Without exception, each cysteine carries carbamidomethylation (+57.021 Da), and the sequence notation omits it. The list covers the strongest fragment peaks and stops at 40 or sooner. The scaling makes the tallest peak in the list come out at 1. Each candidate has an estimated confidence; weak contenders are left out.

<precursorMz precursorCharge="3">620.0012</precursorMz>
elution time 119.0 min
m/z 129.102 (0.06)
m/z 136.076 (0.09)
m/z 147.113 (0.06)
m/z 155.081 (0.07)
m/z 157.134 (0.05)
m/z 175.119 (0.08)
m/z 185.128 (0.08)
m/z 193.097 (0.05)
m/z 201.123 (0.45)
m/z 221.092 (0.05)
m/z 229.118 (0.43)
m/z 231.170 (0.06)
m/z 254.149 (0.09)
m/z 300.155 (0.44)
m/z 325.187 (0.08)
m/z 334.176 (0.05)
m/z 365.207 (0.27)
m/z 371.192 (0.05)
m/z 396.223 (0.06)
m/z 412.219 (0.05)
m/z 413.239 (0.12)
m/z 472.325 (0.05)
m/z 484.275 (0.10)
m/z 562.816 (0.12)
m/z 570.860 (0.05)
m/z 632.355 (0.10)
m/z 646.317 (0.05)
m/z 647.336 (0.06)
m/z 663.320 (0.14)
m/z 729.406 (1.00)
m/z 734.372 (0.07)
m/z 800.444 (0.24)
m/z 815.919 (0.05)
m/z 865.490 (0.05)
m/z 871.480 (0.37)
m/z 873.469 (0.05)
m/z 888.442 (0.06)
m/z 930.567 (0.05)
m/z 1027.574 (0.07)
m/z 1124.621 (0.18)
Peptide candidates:
#1 DLALAYSPGVAAPCLAIR 99%
Mods: only the fixed ones
Theoretical neutral mass: 1856.9819 Da
Precursor error: -0.0 ppm
Matched intensity: 85%
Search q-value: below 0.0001
Precursor neutral mass: 1856.982 Da
Stretches of unproven order: D1-L2, L15-I17
Peaks accounted for: {"729.406": "y6+", "201.123": "a2+", "300.155": "b3+", "229.118": "b2+", "871.480": "y8+", "365.207": "y6++", "800.444": "y7+", "1124.621": "y11+", "413.239": "b4+", "562.816": "y11++", "484.275": "b5+", "632.355": "y5+", "254.149": "PGV internal", "136.076": "immonium Y", "325.187": "PGVA internal", "175.119": "y1+", "185.128": "LA internal", "155.081": "PG internal", "1027.574": "y10+", "734.372": "b7+", "396.223": "PGVAA internal", "647.336": "b6+", "888.442": "b9+", "157.134": "LA-CO internal", "472.325": "y4+"}

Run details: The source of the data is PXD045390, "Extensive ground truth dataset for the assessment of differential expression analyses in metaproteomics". Enzyme used for proteolysis: trypsin. The peptide ions were fragmented by HCD; the mass spectrometer was Orbitrap Exploris 480.